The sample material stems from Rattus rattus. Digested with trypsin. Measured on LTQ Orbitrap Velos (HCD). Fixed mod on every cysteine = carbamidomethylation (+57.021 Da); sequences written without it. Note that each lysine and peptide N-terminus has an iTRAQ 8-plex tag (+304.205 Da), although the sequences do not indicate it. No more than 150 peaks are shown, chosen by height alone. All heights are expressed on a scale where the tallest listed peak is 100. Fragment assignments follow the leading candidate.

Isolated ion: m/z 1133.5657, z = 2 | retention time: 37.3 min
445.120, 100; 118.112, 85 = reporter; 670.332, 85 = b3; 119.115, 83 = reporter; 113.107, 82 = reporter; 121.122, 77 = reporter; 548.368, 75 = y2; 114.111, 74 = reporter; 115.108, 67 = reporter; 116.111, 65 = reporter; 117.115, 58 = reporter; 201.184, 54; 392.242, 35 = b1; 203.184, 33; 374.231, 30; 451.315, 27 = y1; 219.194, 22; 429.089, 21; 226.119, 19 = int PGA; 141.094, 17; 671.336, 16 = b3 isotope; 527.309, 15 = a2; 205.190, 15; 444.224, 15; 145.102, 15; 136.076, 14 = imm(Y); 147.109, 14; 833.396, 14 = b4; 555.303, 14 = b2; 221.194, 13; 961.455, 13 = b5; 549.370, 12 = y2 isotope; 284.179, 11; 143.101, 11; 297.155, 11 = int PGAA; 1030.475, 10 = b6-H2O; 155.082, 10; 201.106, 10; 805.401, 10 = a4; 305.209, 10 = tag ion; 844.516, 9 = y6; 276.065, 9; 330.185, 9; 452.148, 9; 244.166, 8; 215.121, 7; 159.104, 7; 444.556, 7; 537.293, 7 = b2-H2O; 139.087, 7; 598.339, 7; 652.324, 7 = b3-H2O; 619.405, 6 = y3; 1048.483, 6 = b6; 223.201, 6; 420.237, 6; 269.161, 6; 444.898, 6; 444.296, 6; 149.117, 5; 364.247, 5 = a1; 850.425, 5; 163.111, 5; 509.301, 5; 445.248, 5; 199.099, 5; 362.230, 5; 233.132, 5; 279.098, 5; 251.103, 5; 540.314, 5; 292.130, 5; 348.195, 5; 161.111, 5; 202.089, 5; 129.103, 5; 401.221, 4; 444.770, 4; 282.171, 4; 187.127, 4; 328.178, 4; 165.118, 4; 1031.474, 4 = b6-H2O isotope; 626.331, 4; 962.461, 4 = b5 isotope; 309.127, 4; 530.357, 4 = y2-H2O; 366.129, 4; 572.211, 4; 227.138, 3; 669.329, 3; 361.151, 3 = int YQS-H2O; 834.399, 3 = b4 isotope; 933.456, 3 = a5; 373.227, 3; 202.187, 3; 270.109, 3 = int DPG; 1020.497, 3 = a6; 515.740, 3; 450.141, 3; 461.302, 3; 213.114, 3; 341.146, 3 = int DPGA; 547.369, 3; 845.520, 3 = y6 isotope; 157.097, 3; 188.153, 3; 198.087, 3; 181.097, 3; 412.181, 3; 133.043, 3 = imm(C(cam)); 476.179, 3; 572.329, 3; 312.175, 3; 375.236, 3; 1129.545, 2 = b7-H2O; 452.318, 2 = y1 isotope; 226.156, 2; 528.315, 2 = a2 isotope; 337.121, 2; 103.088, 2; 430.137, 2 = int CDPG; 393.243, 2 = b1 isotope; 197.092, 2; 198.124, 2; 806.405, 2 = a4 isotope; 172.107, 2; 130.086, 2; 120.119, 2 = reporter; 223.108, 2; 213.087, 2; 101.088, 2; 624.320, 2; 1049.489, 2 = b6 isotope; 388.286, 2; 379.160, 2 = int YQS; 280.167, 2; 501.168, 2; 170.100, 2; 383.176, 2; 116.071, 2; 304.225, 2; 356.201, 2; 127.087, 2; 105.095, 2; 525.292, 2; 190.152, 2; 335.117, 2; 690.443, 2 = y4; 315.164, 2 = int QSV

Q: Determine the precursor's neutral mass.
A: Neutral mass: 2265.117 Da; formula: (m/z − 1.00728) × 2.

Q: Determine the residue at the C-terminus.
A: Lysine (K).

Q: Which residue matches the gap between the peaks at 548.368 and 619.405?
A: The match is alanine (A): gap 71.037, residue mass 71.037.

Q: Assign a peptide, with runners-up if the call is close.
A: SYDYQSVCDPGAAPK, probability 0.99

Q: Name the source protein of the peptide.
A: Voltage-dependent calcium channel subunit alpha-2/delta-1 (Cacna2d1, P54290, Rattus norvegicus), residues 885 to 899.

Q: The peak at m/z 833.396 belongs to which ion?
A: Identity of m/z 833.396: b4 - the first 4 residues (SYDY), charge 1+.

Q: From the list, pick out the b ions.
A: b1, b2, b3, b4, b5 and b6.